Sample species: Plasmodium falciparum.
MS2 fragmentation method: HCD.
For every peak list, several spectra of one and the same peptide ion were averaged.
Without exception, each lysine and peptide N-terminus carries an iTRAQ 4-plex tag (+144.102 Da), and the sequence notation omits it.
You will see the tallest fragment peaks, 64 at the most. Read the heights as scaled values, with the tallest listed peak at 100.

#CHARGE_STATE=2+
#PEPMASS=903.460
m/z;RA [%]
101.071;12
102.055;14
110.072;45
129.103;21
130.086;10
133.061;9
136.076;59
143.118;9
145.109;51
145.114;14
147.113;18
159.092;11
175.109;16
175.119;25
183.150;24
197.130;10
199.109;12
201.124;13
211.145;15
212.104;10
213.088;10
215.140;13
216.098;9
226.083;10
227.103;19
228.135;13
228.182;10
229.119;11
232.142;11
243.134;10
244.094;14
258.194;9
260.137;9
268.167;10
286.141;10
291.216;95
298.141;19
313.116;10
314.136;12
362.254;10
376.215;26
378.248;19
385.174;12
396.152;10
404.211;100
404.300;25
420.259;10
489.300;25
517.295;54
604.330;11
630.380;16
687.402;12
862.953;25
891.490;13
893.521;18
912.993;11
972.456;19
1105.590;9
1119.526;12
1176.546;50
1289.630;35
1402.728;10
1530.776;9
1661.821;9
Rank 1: MGAILGFGYAYAGTNR
Certainty: very high
Elemental formula: C79[13C]3H124N21[15N]O22S | Intensity explained: 41% | Order not fixed by the main ion series: G2-A3, Y9-N15
Interpreted peaks: {"immonium Y": 136.076, "whole tag": 145.109, "y1": 175.119, "a3": 376.215, "b3": 404.211, "a4": 489.300, "b4": 517.295, "b5": 630.380, "b6": 687.402, "b8": 891.490, "y9": 972.456, "y10": 1119.526, "y11": 1176.546, "y12": 1289.630, "y13": 1402.728, "y15": 1530.776}